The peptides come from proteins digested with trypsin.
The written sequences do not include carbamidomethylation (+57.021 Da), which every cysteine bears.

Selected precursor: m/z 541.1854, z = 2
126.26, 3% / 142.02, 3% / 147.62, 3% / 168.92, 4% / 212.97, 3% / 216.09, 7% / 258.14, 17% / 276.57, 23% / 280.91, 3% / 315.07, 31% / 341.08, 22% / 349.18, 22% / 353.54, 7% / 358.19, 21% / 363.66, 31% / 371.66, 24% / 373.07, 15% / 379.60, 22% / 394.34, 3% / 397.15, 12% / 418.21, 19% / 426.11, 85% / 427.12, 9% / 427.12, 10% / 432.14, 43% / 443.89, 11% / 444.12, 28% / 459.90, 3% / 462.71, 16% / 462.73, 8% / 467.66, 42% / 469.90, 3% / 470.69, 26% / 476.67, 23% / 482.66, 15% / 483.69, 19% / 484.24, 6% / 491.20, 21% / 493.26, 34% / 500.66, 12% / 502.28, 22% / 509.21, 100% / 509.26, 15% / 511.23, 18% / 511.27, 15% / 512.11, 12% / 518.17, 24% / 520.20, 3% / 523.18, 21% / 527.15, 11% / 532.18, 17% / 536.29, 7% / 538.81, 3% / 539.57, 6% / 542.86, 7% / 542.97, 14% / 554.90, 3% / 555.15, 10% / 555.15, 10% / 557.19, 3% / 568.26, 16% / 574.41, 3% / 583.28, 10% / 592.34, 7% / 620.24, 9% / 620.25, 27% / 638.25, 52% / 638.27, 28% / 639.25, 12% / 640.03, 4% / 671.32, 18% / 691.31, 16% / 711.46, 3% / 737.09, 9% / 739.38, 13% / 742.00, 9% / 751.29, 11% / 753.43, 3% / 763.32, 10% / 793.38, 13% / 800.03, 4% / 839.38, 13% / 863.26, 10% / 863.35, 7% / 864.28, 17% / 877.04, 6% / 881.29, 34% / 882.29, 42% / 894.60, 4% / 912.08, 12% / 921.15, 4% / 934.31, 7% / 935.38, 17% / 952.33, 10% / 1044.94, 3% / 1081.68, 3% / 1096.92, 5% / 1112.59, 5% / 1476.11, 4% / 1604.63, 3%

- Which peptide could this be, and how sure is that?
  EAY[+79.9663]ECSSR
Assignment confidence: almost certain, 99%
Also possible: none

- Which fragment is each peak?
  y3 (349.18), y4 (509.21), y5 (638.25), y6 (881.29), y7 (952.33), y7^2 (476.67), b3 (444.12), y4-H2O (491.20), y5-H2O (620.25), y6-H2O (863.26), y6-H2O^2 (432.14), y7-H2O (934.31), y7-H2O^2 (467.66), b3-H2O (426.11), b4-H2O (555.15), precursor-H2O^2 (532.18)